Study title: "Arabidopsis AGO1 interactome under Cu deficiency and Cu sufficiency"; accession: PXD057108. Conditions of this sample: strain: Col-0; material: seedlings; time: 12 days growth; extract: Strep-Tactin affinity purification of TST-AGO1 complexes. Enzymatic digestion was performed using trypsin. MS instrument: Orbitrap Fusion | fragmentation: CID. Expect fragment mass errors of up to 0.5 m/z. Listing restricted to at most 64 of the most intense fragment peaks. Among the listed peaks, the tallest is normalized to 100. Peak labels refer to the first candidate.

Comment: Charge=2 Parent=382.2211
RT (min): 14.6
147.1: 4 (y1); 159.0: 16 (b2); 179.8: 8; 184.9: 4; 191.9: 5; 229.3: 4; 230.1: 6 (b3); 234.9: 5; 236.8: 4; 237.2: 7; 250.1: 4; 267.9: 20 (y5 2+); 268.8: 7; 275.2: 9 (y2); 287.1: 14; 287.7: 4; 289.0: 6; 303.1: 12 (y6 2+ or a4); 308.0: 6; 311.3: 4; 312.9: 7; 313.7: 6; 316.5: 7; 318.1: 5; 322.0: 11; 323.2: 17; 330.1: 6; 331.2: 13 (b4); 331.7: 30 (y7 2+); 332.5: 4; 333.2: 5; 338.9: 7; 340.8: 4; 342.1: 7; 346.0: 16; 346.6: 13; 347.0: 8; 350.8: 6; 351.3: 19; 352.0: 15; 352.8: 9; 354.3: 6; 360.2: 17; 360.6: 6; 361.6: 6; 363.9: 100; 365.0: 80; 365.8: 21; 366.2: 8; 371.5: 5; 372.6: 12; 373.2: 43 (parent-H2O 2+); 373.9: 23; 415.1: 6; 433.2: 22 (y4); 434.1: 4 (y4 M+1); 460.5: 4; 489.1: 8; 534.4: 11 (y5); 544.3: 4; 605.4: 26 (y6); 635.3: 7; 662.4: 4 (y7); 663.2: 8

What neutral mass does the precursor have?
From (m/z − 1.00728) × 2 we get 762.428 Da.

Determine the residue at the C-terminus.
Lysine (K)

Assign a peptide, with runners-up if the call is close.
TGATGTKK
Confidence in the match: 99%
Close rivals: none

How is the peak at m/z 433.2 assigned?
m/z 433.2 corresponds to y4, i.e. the last 4 residues (GTKK), charge 1+.

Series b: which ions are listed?
b2, b3 and b4.